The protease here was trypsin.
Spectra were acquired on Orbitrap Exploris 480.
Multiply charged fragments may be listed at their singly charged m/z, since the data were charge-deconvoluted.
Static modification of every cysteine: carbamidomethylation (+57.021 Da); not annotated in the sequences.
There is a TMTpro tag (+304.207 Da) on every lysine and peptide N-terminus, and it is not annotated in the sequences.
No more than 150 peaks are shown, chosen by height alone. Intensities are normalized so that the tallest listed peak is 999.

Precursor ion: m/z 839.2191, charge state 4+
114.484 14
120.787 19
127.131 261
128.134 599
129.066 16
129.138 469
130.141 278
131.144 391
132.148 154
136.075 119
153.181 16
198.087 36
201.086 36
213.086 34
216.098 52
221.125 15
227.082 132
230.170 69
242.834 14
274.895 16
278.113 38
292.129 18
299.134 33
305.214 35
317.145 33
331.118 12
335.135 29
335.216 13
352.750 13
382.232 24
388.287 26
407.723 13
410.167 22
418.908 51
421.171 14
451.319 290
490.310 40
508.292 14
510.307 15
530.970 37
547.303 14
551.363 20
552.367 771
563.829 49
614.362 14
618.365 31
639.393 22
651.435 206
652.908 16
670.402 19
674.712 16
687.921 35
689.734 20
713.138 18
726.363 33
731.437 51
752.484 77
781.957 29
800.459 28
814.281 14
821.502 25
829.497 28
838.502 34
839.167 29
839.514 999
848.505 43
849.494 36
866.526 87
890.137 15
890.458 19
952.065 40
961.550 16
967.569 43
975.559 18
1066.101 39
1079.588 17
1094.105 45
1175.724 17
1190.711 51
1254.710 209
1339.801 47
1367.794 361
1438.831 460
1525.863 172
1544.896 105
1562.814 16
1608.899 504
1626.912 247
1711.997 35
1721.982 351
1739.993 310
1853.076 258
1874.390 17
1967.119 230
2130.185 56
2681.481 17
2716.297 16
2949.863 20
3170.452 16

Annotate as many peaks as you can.
y1+: 451.319
y2+: 552.367
y3+: 651.435
y4+: 752.484
y5+: 866.526
y6+: 967.569
b3++: 490.310
b4++: 563.829
b5+: 1254.710
b6+: 1367.794
b7+: 1438.831
b8+: 1525.863
b9+: 1626.912
b10+: 1739.993
b11+: 1853.076
b12+: 1967.119
b13+: 2130.185
b14++: 1094.105
y5-NH3+: 849.494
y7-NH3+: 1079.588
b5-CH4SO+: 1190.711
b9-H2O+: 1608.899
b10-H2O+: 1721.982
b12-NH3++: 975.559
a6+: 1339.801
a10+: 1711.997
internal-GA: 129.066
internal-TN-H2O: 198.087
internal-AE: 201.086
internal-TN: 216.098
internal-NY: 278.113
internal-YGA: 292.129
internal-TNT-H2O: 299.134
internal-TNT: 317.145
internal-NYG: 335.135
internal-YGAE: 421.171
imm. Y: 136.075
tag ion: 305.214
reporter ion: 127.131
reporter ion: 128.134
reporter ion: 129.138
reporter ion: 130.141
reporter ion: 131.144
reporter ion: 132.148

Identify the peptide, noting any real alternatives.
KNQM[Oxidation]QIASTLLNYGAETNTVTK, probability 99%